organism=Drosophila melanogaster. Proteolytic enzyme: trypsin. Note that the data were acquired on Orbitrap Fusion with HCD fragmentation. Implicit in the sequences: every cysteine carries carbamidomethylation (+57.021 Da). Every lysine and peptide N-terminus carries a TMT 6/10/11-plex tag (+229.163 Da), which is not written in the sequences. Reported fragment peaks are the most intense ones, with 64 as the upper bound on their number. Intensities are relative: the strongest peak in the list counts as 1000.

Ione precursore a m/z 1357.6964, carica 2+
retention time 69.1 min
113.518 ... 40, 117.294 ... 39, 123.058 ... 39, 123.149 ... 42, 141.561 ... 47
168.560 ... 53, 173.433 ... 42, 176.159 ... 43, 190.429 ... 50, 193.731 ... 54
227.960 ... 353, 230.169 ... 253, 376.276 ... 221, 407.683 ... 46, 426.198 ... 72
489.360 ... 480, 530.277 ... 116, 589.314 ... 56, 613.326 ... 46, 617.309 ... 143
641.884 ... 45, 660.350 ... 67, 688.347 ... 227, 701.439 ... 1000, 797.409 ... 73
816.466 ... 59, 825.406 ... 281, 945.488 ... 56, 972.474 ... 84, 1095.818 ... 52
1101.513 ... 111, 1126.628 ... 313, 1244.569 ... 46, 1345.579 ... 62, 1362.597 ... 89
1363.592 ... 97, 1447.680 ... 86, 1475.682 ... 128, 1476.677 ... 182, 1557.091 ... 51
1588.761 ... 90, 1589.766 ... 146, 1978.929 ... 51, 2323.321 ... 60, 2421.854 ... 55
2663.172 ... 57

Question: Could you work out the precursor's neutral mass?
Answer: First m/z − 1.00728, then × 2: 2713.378 Da.

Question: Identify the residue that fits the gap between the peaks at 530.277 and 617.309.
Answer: Gap of 87.032 observed, consistent with residue mass 87.032 for serine (S).

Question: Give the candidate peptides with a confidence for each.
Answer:
1. DGQSAHFECTLIPVNDPDLK, probability 0.99

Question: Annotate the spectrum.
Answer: y1 at 376.276, y2 at 489.360, y4 at 701.439, y5 at 816.466, y8 at 1126.628, b3 at 530.277, b4 at 617.309, b5 at 688.347, b6 at 825.406, b7 at 972.474, b8 at 1101.513, b10 at 1362.597, b11 at 1475.682, b12 at 1588.761, b10-NH3 at 1345.579, a4 at 589.314, a5 at 660.350, a6 at 797.409, a11 at 1447.680, int PVND at 426.198, intact tag at 230.169, b10 M+1 at 1363.592, b11 M+1 at 1476.677, b12 M+1 at 1589.766